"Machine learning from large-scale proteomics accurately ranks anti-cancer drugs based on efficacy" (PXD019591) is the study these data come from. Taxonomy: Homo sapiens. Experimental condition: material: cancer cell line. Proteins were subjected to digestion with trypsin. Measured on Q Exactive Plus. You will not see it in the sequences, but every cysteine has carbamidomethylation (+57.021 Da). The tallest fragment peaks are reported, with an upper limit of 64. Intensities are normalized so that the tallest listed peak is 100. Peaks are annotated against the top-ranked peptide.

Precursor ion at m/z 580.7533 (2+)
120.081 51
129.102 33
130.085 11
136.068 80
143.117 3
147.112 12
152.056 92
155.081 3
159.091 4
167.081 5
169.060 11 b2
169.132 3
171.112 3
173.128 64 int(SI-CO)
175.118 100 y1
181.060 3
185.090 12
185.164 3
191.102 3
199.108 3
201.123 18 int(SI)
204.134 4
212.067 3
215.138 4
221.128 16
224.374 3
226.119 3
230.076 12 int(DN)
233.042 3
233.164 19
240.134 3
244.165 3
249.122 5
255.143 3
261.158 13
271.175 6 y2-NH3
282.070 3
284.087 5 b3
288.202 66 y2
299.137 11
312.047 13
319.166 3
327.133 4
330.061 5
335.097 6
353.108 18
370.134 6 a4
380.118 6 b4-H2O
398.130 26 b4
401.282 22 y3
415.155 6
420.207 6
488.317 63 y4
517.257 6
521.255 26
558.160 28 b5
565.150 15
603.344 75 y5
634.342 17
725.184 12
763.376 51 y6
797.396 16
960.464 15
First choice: (-17.03)-QGDNCDSIIR
Certainty: very high
Mods: cyclisation to pyroglutamate on the N-terminus
Calculated monoisotopic mass: 1159.4928 Da
Precursor error: -0.6 ppm
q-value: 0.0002
Precursor neutral mass: 1159.492 Da
Order taken from the database: Q1-G2